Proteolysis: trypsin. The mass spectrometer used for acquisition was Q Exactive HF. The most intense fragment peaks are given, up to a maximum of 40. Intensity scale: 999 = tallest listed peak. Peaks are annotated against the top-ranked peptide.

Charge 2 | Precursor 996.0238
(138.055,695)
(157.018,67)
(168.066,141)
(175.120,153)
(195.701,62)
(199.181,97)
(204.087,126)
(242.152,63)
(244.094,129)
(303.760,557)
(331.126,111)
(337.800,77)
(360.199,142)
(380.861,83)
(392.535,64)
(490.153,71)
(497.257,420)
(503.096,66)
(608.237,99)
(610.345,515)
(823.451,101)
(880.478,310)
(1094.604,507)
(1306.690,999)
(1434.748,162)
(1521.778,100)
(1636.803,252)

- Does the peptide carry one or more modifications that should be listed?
  None to report.

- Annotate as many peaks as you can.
  y1: 175.120
y3: 360.199
y4: 497.257
y5: 610.345
y7: 823.451
y10: 1094.604
y12: 1306.690
y14: 1434.748
y15: 1521.778
y16: 1636.803
a2: 199.181
int LQ: 242.152
int QD: 244.094
int QDS: 331.126

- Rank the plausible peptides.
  {"LLQDSGAPDGTLNVIHGQR": "99%"}

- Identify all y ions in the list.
  y1, y3, y4, y5, y7, y10, y12, y14, y15 and y16.

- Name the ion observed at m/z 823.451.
  The identity of the m/z 823.451 peak is y7: the last 7 residues (NVIHGQR), charge 1+.

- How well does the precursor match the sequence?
  We calculate m/z 996.0189, so the error is +4.9 ppm.

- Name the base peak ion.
  The peak at m/z 1306.690 comes from y12, that is, the last 12 residues (PDGTLNVIHGQR), charge 1+.